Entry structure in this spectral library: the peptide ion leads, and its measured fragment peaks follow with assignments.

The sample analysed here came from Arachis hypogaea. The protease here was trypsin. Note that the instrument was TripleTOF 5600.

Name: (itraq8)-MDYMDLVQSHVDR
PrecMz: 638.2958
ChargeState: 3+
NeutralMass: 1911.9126
peak_mz: [104.06,110.07,136.08,141.10,145.10,145.11,147.11,158.09,159.09,175.12,201.12,201.18,203.18,209.14,219.19,225.10,229.12,237.14,247.08,251.10,290.15,305.20,305.21,308.14,324.17,336.13,353.16,389.22,407.20,410.14,435.20,436.25,436.27,451.32,526.26,526.27,526.29,551.28,552.28,552.30,566.33,613.30,613.32,686.34,686.39,714.34,714.36,714.40,715.32,723.35,724.34,741.34,741.36,741.40,840.43,845.40,960.37,960.39,960.42,960.45,1045.51,1068.54,1073.49,1073.55]
int: [0.12,0.34,0.46,0.06,0.08,0.08,0.08,0.06,0.09,0.50,0.09,0.28,0.08,0.14,0.10,0.24,0.08,0.09,0.09,0.10,0.12,0.09,0.11,0.07,0.11,0.10,0.07,0.19,0.06,0.09,0.07,0.31,0.07,0.12,0.12,0.06,0.07,1.00,0.11,0.07,0.10,0.35,0.13,0.10,0.07,0.47,0.13,0.09,0.07,0.12,0.25,0.08,0.47,0.20,0.36,0.07,0.11,0.42,0.59,0.09,0.07,0.10,0.13,0.08]
annotation: ["immonium M","immonium H","immonium Y",null,null,null,null,"y1-17",null,"y1","internal DL-28",null,null,null,null,"internal SH","internal DL","internal HV","internal MD",null,null,null,"tag ion",null,"internal SHV",null,"internal QSH","y3",null,null,null,"b1",null,null,"y9-17^2+","y4",null,"b2",null,null,null,"y5",null,"a3",null,"b3",null,null,null,"y6-18","y6-17",null,"y6",null,"y7","b4",null,null,"b5",null,null,"y9","b6",null]
Reliability: confident